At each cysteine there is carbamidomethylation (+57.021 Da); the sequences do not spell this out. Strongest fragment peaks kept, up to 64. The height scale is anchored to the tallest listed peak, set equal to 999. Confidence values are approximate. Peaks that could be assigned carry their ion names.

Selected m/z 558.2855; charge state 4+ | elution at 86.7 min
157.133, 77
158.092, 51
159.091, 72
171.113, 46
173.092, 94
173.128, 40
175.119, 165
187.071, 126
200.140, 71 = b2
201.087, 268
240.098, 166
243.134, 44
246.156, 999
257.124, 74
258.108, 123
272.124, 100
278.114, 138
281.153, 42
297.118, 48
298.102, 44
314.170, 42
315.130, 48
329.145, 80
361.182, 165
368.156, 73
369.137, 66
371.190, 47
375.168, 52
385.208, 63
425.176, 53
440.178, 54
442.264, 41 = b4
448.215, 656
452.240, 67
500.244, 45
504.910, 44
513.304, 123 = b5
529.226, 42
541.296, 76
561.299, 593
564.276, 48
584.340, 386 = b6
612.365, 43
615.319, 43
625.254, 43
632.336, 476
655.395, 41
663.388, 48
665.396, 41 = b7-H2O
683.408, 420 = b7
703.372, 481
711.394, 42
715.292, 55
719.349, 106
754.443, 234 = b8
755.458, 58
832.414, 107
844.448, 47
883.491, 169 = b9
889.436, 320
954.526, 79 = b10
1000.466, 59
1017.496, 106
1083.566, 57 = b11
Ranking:
- AKLEAAVAEAEQQGEATLSDAK (0.90)
Formula: C93H156N26O37 | Theoretical neutral mass: 2229.1125 Da | Precursor error: +0.2 ppm | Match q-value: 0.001 | Source protein: Keratin, type II cuticular Hb4 (KRT84, Q9NSB2) | Location: 403-424 | Taxon: Homo sapiens

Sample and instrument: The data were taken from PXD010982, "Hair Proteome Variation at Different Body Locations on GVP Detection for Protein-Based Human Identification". Organism: Homo sapiens. Single hairs solubilised by ultrasonication in DTT/ammonium bicarbonate/sodium dodecanoate, alkylated, detergent removed by ethyl acetate extraction, spin-filter concentrated, trypsin digested; nano-LC C18 107-min gradient, Q Exactive Plus, positive mode, data-dependent top-10 HCD. Experimental condition: material: hair. The peptides come from proteins digested with trypsin. Fragmentation used: HCD.